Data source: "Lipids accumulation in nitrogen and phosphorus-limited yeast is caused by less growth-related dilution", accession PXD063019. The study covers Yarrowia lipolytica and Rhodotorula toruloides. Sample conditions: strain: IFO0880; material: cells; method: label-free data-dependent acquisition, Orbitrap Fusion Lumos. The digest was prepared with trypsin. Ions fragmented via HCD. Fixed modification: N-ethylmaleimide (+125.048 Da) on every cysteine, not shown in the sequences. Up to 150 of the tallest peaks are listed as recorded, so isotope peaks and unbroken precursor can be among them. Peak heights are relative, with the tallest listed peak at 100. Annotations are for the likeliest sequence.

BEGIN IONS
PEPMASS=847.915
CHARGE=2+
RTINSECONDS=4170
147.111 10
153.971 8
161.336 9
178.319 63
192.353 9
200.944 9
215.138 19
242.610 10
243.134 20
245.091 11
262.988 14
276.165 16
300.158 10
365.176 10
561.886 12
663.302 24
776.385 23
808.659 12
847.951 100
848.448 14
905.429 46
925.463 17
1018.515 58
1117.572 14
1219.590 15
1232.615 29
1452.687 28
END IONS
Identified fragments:
215.138 a2
243.134 b2
276.165 y2
300.158 b3
663.302 y6
776.385 y7
905.429 y8
1018.515 y9
1117.572 y10
1232.615 y11
1452.687 y13
Potential peptides:
  LEGYDVLELNASDTR (0.99)
Elemental formula: C72H115N19O28
Share of listed intensity explained: 47%
Precursor neutral mass: 1693.815 Da